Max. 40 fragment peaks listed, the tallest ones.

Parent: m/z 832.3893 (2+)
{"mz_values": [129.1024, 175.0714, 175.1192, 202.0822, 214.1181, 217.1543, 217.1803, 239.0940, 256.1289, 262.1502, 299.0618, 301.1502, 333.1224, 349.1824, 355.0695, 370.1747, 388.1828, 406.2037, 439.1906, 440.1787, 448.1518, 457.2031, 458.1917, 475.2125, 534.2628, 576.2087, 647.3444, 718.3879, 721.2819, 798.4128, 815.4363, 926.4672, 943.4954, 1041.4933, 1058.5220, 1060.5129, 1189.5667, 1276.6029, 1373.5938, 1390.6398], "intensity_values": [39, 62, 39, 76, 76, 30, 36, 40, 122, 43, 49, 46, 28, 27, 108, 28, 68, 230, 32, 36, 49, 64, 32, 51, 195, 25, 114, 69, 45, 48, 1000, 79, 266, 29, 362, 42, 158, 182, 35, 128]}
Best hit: SSVNSMDQPALQGSSR
How sure: confident, 99%
Runners-up: nothing close
Mods: none
Elemental formula: C65H110N22O27S
Mass error: +0.5 ppm
Explained intensity: 89%
Cleavages seen: 14 of 15
Protein: KAT8 regulatory NSL complex subunit 1 (Kansl1, Q80TG1)
Protein's organism: Mus musculus
Order not shown by the fragments: none
Matched peaks: 175.0714 is b2 | 175.1192 is y1 | 202.0822 is NS internal | 214.1181 is VN internal | 256.1289 is b3-H2O | 262.1502 is y2 | 301.1502 is SVN internal | 333.1224 is NSM internal | 349.1824 is y3 | 370.1747 is b4-H2O | 388.1828 is b4 | 406.2037 is y4 | 448.1518 is NSMD internal | 457.2031 is b5-H2O | 458.1917 is b5-NH3 | 475.2125 is b5 | 534.2628 is y5 | 647.3444 is y6 | 718.3879 is y7 | 721.2819 is b7 | 798.4128 is y8-NH3 | 815.4363 is y8 | 926.4672 is y9-NH3 | 943.4954 is y9 | 1041.4933 is y10-NH3 | 1058.5220 is y10 | 1189.5667 is y11 | 1276.6029 is y12 | 1390.6398 is y13

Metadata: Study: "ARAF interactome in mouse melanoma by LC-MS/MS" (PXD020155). Sampled organism(s): Mus musculus. The study asks which proteins bind ARAF in NRAS-mutated mouse melanoma cells. Endogenous ARAF was immunoprecipitated from ARAF-only cells (BRAF and CRAF double knockout, 5 replicates) and from control cells with shRNA knockdown of ARAF (4 replicates). The immune complexes were compared by label-free quantitative LC-MS/MS. The digesting enzyme was trypsin. Recorded with HCD fragmentation (instrument: Q Exactive HF-X).